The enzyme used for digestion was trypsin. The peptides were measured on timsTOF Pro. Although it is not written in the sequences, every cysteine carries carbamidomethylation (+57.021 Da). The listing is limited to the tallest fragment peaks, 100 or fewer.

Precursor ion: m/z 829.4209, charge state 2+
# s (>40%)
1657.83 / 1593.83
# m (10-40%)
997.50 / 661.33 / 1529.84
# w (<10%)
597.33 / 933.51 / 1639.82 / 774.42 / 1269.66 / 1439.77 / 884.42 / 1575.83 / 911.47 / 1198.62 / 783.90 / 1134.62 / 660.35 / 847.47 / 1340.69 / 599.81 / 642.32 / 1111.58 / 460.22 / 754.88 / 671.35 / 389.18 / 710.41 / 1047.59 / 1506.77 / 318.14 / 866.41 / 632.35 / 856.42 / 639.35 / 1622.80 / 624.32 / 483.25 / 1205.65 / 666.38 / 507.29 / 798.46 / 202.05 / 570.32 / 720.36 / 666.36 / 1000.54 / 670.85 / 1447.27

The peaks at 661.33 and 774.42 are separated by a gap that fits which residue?
The spacing of 113.09 matches leucine or isoleucine (L/I), whose residue mass is 113.08.

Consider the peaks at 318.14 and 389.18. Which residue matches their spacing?
Gap: 71.04 | Match: alanine (A) | Residue mass: 71.04

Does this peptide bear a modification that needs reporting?
Yes, it has oxidation on M2 and oxidation on M13.

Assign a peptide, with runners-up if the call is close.
* AM[+15.9949]VAASLSHLPLM[+15.9949]ER, 0.99

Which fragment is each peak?
m/z 1657.83: parent
m/z 997.50: b10
m/z 661.33: y5
m/z 597.33: y5-CH4SO
m/z 933.51: b10-CH4SO
m/z 774.42: y6
m/z 1269.66: y11
m/z 1439.77: y13
m/z 884.42: b9
m/z 911.47: y7
m/z 1198.62: y10
m/z 1134.62: y10-CH4SO
m/z 847.47: y7-CH4SO
m/z 1340.69: y12
m/z 599.81: y10++
m/z 642.32: b7-H2O
m/z 1111.58: y9
m/z 460.22: b5
m/z 389.18: b4
m/z 710.41: y6-CH4SO
m/z 1047.59: y9-CH4SO
m/z 318.14: b3
m/z 866.41: b9-H2O
m/z 856.42: a9
m/z 483.25: b6-CH4SO
m/z 1205.65: y11-CH4SO
m/z 670.85: y12++

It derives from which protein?
Apolipoprotein M (A0A8D0DDP5, Sander lucioperca), residues 44 to 58.

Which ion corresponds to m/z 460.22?
The annotation at m/z 460.22 is b5, which stands for the first 5 residues (AMVAA), charge 1+.

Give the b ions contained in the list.
b3, b4, b5, b9 and b10.